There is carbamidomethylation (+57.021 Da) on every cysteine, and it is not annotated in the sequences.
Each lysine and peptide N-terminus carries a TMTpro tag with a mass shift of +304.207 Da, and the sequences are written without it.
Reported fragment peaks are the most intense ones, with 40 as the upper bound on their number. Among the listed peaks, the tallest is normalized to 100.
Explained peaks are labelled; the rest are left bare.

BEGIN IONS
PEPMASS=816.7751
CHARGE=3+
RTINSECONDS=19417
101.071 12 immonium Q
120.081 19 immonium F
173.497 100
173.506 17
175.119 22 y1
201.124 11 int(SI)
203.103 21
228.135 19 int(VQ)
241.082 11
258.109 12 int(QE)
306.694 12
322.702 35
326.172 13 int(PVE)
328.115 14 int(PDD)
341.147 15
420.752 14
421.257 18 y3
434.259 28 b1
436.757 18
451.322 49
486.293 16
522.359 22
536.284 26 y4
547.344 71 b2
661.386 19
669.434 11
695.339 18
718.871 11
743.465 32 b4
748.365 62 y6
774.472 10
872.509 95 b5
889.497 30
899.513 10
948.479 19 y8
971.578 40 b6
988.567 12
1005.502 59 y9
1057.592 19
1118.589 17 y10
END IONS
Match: ELPVEVQETLGSIPDDFVR at M+1
Conf.: strong, 90%
Formula: C103[13C]7H176N24[15N]2O36
Calculated mass: 2446.2916 Da
Stretches of unproven order: P3-V4, Q7-T9, S12-I13, P14-D15, F17-V18

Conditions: Taxon: Mus musculus. The sample was digested using trypsin. Fragmentation: HCD; instrument: Orbitrap Fusion.